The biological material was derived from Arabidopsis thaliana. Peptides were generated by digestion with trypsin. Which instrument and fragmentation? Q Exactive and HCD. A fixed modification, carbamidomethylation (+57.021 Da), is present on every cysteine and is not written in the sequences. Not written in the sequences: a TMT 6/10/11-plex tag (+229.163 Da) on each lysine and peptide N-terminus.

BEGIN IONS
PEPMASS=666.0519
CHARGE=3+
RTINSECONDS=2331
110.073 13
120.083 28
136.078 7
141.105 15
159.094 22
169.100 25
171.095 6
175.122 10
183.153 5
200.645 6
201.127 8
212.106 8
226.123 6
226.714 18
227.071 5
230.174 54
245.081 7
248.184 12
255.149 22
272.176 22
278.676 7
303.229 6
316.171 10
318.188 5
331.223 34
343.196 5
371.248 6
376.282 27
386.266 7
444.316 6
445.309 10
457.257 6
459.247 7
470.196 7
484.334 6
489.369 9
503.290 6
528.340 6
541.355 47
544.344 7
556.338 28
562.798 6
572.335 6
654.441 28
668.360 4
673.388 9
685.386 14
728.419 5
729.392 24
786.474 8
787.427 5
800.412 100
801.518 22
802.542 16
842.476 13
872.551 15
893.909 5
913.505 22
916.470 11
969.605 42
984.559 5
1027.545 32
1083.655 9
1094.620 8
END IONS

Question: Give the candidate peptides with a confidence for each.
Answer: TPQEDINPAFIGLVPR, almost certain

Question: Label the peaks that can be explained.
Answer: {"y1": 175.122, "y2": 272.176, "y3": 371.248, "y4": 484.334, "y5": 541.355, "y6": 654.441, "y7": 801.518, "y8": 872.551, "y9": 969.605, "y10": 1083.655, "b1": 331.223, "b3": 556.338, "b4": 685.386, "b5": 800.412, "b6": 913.505, "b7": 1027.545, "y2-NH3": 255.149, "b4-NH3": 668.360, "a1": 303.229, "a3": 528.340, "internal PA-CO": 141.105, "internal PA": 169.100, "internal NP": 212.106, "internal PQ": 226.123, "internal ED-H2O": 227.071, "internal ED": 245.081, "internal PAF": 316.171, "internal FIG": 318.188, "internal PQED": 470.196, "imm F": 120.083, "whole tag": 230.174}

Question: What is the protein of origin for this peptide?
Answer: (thale cress) hypothetical protein (AT9943_LOCUS18922, A0A7G2FBZ1), residues 243 to 258 (not unique: other genes encoding it, 1).

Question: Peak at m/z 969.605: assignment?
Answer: m/z 969.605 is y9: the last 9 residues (PAFIGLVPR), charge 1+.

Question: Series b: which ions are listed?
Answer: b1, b3, b4, b5, b6 and b7.

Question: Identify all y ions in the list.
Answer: y1, y2, y3, y4, y5, y6, y7, y8, y9 and y10.